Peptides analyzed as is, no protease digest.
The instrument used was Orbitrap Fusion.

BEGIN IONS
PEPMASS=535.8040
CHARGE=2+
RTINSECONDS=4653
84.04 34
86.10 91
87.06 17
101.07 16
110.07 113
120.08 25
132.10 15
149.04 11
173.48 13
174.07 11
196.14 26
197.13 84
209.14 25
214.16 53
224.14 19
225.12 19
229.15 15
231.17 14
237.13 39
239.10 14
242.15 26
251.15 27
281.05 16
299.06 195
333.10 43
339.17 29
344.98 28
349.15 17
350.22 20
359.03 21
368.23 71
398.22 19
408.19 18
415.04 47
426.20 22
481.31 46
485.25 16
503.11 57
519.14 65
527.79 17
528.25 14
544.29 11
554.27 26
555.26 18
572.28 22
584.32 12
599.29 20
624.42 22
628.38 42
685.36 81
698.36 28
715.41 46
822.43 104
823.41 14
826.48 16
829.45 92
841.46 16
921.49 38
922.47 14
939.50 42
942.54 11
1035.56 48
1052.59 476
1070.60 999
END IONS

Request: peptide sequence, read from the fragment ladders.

The precursor's neutral mass is 1069.593 Da, given m/z 535.8040 and charge 2+.

From the C-terminus, the y series, with water plus one proton (19.018) as its origin:
y1 132.10: +113.08 = L/I
y2 231.17: +99.07 = V
y3 368.23: +137.06 = H
y4 481.31: +113.08 = L/I
y5 628.38: +147.07 = F
y6 715.41: +87.03 = S
y7 829.45: +114.04 = N
y8 942.54: +113.09 = L/I
What is left from the last y ion to MH+: 128.06 = Q

Stepping through the b ions from the N-terminus, beginning from a proton (1.007):
b2 242.15: +241.14 = a mass that would fit L/I + Q
b ion 939.50: +697.35 = unidentified residues
Whole peptide (MH+, less water) minus the last b ion: 113.09 = L/I

The matched sequence, QLNSFIHVI, has a theoretical mass of 1069.592 Da. The masses do not tell L from I, so that choice is not read from the ladders.

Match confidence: very high
Matched peaks:
precursor: 1070.60
imm H: 110.07
b7-H2O: 822.43
y7: 829.45
imm L/I: 86.10
b6-H2O: 685.36
y3: 368.23
a2: 214.16
y4: 481.31
y6: 715.41
y5: 628.38
b8: 939.50
b8-H2O: 921.49
imm Q-NH3: 84.04
b3-NH3: 339.17
b2: 242.15
imm F: 120.08
b5-H2O: 572.28
b4-NH3: 426.20
y3-H2O: 350.22
b2-NH3: 225.12
internal FIH: 398.22
b2-H2O: 224.14
imm N: 87.06
internal NSF: 349.15
internal SFIH: 485.25
a1: 101.07
y1: 132.10
y2: 231.17
b8-NH3: 922.47
b7-NH3: 823.41
y8: 942.54